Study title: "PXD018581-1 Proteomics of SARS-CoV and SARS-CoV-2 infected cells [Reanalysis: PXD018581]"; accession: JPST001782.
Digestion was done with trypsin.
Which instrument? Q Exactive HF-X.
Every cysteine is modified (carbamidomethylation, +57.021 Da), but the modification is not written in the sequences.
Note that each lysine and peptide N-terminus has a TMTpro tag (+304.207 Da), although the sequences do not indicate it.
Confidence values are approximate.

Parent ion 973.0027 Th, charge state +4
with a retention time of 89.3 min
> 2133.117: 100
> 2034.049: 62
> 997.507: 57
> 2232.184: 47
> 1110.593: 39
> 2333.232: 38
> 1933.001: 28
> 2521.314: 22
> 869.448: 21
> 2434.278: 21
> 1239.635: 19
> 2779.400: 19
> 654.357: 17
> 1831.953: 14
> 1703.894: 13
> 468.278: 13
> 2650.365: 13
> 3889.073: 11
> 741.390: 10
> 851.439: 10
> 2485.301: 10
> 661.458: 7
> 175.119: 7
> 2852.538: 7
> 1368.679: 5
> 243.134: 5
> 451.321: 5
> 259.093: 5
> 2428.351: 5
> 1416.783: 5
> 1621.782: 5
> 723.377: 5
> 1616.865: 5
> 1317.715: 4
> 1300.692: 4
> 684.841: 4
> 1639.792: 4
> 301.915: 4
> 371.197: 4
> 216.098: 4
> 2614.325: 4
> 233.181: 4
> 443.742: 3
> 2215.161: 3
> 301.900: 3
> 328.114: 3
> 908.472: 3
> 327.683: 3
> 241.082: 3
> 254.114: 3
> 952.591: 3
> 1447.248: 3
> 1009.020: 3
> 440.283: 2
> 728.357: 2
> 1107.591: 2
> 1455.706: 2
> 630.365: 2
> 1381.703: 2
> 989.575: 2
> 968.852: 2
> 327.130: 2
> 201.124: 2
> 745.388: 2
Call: YWSQQIEESTTVVTTQSAEVGAAETTLTELRR
Confidence: confident, 99%
Lower-ranked matches: none close
Modified residues: only the fixed ones
Formula: C161[13C]7H271N43[15N]2O60
Mass error: +2.7 ppm
Share of listed intensity explained: 86%
Measured neutral mass: 3887.982 Da
Order not shown by the fragments: A18-E19, G21-E24, T25-R31
Fragment matches:
> 2133.117: 100 = y20
> 2034.049: 62 = y19
> 997.507: 57 = b5
> 2232.184: 47 = y21
> 1110.593: 39 = b6
> 2333.232: 38 = y22
> 1933.001: 28 = y18
> 2521.314: 22 = y24
> 869.448: 21 = b4
> 2434.278: 21 = y23
> 1239.635: 19 = b7
> 2779.400: 19 = y26
> 654.357: 17 = b2
> 1831.953: 14 = y17
> 1703.894: 13 = y16
> 468.278: 13 = b1
> 2650.365: 13 = y25
> 3889.073: 11 = ?
> 741.390: 10 = b3
> 851.439: 10 = b4-H2O
> 2485.301: 10 = ?
> 661.458: 7 = ?
> 175.119: 7 = y1
> 2852.538: 7 = ?
> 1368.679: 5 = b8
> 243.134: 5 = int IE
> 451.321: 5 = ?
> 259.093: 5 = int EE
> 2428.351: 5 = ?
> 1416.783: 5 = y13
> 1621.782: 5 = ?
> 723.377: 5 = b3-H2O
> 1616.865: 5 = y15
> 1317.715: 4 = y12
> 1300.692: 4 = y12-NH3
> 684.841: 4 = ?
> 1639.792: 4 = b11-H2O
> 301.915: 4 = ?
> 371.197: 4 = ?
> 216.098: 4 = int SQ
> 2614.325: 4 = ?
> 233.181: 4 = ?
> 443.742: 3 = ?
> 2215.161: 3 = y21-NH3
> 301.900: 3 = ?
> 328.114: 3 = ?
> 908.472: 3 = ?
> 327.683: 3 = ?
> 241.082: 3 = int EE-H2O
> 254.114: 3 = ?
> 952.591: 3 = ?
> 1447.248: 3 = ?
> 1009.020: 3 = y19-NH3^2
> 440.283: 2 = a1
> 728.357: 2 = ?
> 1107.591: 2 = y21-H2O^2
> 1455.706: 2 = b9
> 630.365: 2 = ?
> 1381.703: 2 = ?
> 989.575: 2 = y8
> 968.852: 2 = ?
> 327.130: 2 = ?
> 201.124: 2 = int TV
> 745.388: 2 = ?